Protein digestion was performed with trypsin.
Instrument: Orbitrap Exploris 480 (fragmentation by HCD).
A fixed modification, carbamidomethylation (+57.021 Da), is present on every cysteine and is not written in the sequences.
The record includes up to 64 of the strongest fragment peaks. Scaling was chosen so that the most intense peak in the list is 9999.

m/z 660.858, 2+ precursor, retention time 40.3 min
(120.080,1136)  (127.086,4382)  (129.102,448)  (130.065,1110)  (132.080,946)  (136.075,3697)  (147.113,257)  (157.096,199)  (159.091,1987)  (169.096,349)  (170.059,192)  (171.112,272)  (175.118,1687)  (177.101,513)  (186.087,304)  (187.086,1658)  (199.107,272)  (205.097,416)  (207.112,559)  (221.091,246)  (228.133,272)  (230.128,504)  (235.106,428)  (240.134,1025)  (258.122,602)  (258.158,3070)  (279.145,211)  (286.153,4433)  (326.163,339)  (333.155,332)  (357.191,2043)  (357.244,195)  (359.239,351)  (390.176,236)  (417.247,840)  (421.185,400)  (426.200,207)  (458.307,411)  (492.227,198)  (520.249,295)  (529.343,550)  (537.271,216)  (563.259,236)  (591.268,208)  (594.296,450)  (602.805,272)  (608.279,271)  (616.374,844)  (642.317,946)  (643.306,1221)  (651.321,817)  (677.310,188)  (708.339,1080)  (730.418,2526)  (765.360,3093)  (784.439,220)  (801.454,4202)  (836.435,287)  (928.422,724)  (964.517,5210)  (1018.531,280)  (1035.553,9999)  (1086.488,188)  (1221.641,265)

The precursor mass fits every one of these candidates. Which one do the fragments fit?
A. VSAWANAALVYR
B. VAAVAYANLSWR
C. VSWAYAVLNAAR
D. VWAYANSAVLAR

D, i.e. VWAYANSAVLAR. The counts of b and y ions that match are 2 for A, 3 for B, 2 for C and 13 for D.

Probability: 99%
Assignments:
175.118,y1
359.239,y3
458.307,y4
529.343,y5
616.374,y6
730.418,y7
801.454,y8
964.517,y9
1035.553,y10
1221.641,y11
286.153,b2
357.191,b3
520.249,b4
1018.531,y10-NH3
602.805,y11-NH3++
258.158,a2
171.112,internal AV
186.087,internal AN
207.112,internal AY-CO
230.128,internal WA-CO
235.106,internal AY
258.122,internal WA
421.185,internal WAY
136.075,immonium Y
159.091,immonium W